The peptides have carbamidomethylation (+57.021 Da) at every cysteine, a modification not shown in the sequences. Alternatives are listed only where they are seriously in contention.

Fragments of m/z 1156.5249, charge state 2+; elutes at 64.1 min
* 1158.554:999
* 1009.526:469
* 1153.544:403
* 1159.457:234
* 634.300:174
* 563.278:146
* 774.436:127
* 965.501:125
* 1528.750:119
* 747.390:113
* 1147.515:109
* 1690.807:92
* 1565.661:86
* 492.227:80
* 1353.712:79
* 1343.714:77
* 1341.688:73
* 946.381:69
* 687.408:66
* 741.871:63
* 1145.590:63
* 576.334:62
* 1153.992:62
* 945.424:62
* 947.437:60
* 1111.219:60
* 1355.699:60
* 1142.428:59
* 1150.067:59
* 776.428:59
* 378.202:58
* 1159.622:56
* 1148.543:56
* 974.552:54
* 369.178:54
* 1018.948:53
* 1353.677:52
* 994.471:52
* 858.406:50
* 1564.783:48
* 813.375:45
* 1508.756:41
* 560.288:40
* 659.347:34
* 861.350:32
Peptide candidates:
* ENASSGSDLDEELAFLAAEESK | 0.90
Mods: none
Monoisotopic mass: 2311.0339 Da
Intensity explained: 19%
Cleavages seen: 7 of 21
Source protein: Protein disulfide isomerase-like 1-3 (PDIL1-3, Q8VX13)
Location: 26-47
Organism: Arabidopsis thaliana
Measured neutral mass: 2311.035 Da
Ion assignments:
y6	634.300
y5	563.278
y9	965.501
y7	747.390
parent-H2O++	1147.515
b15	1565.661
y4	492.227
y18-NH3++	947.437
y14	1564.783
b9	861.350

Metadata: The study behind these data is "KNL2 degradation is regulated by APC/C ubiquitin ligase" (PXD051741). Sample organism: Arabidopsis thaliana. Recorded for this sample: extract: IgG bead affinity purification, in-gel tryptic digest. The peptides come from proteins digested with trypsin. Acquired on maXis.